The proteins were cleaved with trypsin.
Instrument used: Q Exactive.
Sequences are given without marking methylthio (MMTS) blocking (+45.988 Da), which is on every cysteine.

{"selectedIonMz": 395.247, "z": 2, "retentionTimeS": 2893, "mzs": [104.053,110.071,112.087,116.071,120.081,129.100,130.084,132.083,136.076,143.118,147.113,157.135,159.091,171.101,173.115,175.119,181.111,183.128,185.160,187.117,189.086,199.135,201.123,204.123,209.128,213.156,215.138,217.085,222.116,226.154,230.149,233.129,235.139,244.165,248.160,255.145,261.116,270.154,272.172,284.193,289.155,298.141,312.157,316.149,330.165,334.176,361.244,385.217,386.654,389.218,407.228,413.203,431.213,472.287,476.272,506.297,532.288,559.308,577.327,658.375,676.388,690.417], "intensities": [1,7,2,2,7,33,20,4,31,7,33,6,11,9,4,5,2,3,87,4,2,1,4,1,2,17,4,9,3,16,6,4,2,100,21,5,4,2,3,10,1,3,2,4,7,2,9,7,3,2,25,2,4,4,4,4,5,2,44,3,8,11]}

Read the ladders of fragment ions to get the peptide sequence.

The precursor sits at m/z 395.247 with charge 2+, so the neutral mass is 788.479 Da.

Here is the y series, read from the C-terminus and starting from water plus a proton (19.018):
y1 147.113: +128.095 = K
y2 244.165: +97.052 = P
y3 407.228: +163.063 = Y
y4 506.297: +99.069 = V
y5 577.327: +71.030 = A
y6 690.417: +113.090 = L/I
From the end of the y ladder to the whole peptide (MH+): 99.07 = V

b ladder, starting at 1.007 for a proton, read from the N-terminus:
b2 213.156: +212.149 = perhaps L/I + V (order unknown)
b3 284.193: +71.037 = A

For the matched peptide, VLAVYPK, the calculated mass is 788.480 Da. Note that the steps do not separate L from I.

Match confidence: high, 99%
Peak assignments: [(244.165, "y2"), (577.327, "y5"), (129.100, "y1-H2O"), (147.113, "y1"), (136.076, "imm Y"), (407.228, "y3"), (130.084, "y1-NH3"), (213.156, "b2"), (226.154, "y2-H2O"), (690.417, "y6"), (284.193, "b3"), (506.297, "y4"), (334.176, "internal AVY"), (389.218, "y3-H2O")]